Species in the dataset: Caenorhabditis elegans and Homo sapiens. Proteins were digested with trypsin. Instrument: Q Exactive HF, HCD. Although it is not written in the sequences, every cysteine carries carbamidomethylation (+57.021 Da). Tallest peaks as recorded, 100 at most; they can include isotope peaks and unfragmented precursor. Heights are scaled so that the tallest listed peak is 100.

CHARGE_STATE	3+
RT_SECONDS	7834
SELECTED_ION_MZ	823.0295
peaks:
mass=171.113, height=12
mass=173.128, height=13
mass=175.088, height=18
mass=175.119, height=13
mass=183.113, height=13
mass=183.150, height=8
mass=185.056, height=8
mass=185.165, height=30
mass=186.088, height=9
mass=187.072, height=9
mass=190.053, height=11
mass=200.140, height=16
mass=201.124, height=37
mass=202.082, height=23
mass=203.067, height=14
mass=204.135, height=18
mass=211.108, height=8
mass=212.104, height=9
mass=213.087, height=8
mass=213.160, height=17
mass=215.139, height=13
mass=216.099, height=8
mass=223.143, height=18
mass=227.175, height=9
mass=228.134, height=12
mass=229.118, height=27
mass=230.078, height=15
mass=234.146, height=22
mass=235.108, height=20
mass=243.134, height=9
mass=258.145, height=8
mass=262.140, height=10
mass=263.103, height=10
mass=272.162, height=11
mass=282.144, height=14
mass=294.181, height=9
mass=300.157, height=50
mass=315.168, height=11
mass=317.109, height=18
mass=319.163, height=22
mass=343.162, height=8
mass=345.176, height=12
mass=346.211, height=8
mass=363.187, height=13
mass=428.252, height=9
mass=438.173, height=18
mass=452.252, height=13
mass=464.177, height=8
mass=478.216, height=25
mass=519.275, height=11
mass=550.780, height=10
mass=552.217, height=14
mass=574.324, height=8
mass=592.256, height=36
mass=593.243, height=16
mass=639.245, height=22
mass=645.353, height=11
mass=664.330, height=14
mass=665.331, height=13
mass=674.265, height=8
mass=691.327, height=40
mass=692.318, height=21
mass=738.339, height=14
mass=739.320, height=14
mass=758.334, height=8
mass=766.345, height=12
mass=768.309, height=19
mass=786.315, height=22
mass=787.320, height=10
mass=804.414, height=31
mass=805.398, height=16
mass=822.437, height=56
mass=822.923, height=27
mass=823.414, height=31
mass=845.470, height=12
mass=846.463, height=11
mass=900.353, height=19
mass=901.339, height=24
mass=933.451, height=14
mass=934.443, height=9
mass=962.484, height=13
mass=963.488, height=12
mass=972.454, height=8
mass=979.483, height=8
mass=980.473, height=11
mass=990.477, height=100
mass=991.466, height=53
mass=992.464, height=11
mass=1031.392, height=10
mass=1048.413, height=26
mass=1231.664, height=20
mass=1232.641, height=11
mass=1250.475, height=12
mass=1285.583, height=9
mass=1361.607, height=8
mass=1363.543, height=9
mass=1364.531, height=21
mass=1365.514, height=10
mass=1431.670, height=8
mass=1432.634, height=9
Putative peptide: NADHNSFN[Deamidated]FSDNIGEIVNDESK
Confidence: probable, 95%
Elemental formula: C103H151N29O42
Calculated mass: 2466.0571 Da
Precursor error: +3.9 ppm
Observed mass: 2466.067 Da
Residues whose order the peaks leave open: N1-A2, D3-H4, S10-D11, S21-K22
Interpreted peaks:
b2	186.088
y2	234.146
internal IGE-H2O	282.144
internal IGE	300.157
internal SDN	317.109
internal DNI	343.162
y3-H2O	345.176
y3	363.187
b4	438.173
internal NSFN[Deamidated]	464.177
y4	478.216
b5	552.217
y5	592.256
b6	639.245
y6	691.327
b7-H2O	768.309
b7	786.315
b7 M+1	787.320
y7	804.414
b8	901.339
y8	933.451
y9-H2O	972.454
y9	990.477
b9-NH3	1031.392
b9	1048.413
b11	1250.475
b12	1364.531